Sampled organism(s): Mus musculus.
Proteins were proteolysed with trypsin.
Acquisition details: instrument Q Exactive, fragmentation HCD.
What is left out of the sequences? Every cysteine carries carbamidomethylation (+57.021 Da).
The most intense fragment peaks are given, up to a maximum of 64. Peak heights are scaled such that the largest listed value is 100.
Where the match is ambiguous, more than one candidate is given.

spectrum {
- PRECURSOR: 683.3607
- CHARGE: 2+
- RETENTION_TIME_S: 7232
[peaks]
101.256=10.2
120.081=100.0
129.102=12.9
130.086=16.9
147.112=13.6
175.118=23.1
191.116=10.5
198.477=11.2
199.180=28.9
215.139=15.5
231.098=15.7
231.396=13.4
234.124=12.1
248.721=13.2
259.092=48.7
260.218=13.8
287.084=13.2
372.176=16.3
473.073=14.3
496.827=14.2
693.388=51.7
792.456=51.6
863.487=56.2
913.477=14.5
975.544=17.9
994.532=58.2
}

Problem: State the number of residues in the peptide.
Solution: Its length is 11 residues.

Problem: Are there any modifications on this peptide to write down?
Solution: The answer is no.

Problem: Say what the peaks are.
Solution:
175.118: y1
231.098: a2
259.092: b2
372.176: b3
693.388: y5
792.456: y6
863.487: y7
994.532: y8

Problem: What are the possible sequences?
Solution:
#1 EELMAVLELYR (very strong, 99%)

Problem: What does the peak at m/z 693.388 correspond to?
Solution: m/z 693.388 = y5; the last 5 residues (LELYR), charge 1+.

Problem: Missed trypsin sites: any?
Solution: None were missed.